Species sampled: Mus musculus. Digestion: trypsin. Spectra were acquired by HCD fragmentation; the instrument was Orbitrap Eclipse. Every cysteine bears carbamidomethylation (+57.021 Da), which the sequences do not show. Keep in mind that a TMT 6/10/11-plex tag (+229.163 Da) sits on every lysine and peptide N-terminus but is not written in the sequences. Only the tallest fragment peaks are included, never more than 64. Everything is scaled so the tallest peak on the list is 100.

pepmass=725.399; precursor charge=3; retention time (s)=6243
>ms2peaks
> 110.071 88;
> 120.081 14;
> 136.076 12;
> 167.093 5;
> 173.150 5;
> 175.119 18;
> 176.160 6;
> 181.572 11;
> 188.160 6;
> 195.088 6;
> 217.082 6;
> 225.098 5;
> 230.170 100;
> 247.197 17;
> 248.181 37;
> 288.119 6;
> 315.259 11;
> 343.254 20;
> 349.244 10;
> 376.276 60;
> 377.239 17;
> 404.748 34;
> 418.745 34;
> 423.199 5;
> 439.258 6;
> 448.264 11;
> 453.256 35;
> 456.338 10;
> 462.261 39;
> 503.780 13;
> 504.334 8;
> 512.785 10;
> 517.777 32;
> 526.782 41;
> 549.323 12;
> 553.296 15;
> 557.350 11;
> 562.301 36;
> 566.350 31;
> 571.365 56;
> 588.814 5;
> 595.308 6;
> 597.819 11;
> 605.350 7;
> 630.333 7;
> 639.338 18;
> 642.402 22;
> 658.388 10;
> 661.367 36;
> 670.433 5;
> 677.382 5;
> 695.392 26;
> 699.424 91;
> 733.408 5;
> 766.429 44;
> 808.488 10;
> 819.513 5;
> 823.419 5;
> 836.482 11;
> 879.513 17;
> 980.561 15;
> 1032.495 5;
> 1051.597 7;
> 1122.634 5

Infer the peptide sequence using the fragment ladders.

The precursor ion at m/z 725.399 carries charge 3+, so its neutral mass is 2173.175 Da.

y series, read from the C-terminus, starting from water plus a proton (19.018):
y1 376.276: +357.258 = K(+229.16)
y2 566.350: +190.074 = W(+3.99)
y3 695.392: +129.042 = E
y4 766.429: +71.037 = A
y5 879.513: +113.084 = L/I
y6 980.561: +101.048 = T
y7 1051.597: +71.036 = A
y8 1122.634: +71.037 = A
Last y ion to MH+: 1051.55 = a gap, not read here

From the N-terminus, the b series, with one proton (1.007) as its origin:
b1 343.254: +342.247 = L/I with the terminal +229.16
b2 456.338: +113.084 = L/I
b3 571.365: +115.027 = D
b4 642.402: +71.037 = A
b5 699.424: +57.022 = G
b6 836.482: +137.058 = H

Across the two ladders, b 836.482 to the complement of y 1122.634: 216.07 = possibly D + T, or E + S

Partial sequence: LLDAGH{216.07}AATLAEW[Trp->Kynurenin]K. Mass does not tell L from I, so L stands for either.

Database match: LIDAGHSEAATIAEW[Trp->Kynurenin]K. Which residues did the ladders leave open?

216.07 = SE (calculated 216.075)
The whole peptide comes to 2173.178 Da, against 2173.175 measured.

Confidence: highly likely, 90%
Annotation:
mz,ion
110.07,imm H
167.09,GH-CO internal
195.09,GH internal
217.08,SE internal
225.10,HS internal
230.17,cleaved tag
288.12,SEA internal
315.26,a1
343.25,b1
376.28,y1
418.75,b6^2+
453.26,b7-H2O^2+
456.34,b2
462.26,b7^2+
517.78,b8-H2O^2+
526.78,b8^2+
549.32,y2-NH3
553.30,b9-H2O^2+
562.30,b9^2+
566.35,y2
571.37,b3
588.81,b10-H2O^2+
597.82,b10^2+
639.34,b11-H2O^2+
642.40,b4
677.38,y3-H2O
695.39,y3
699.42,b5
766.43,y4
808.49,a6
836.48,b6
879.51,y5
980.56,y6
1051.60,y7
1122.63,y8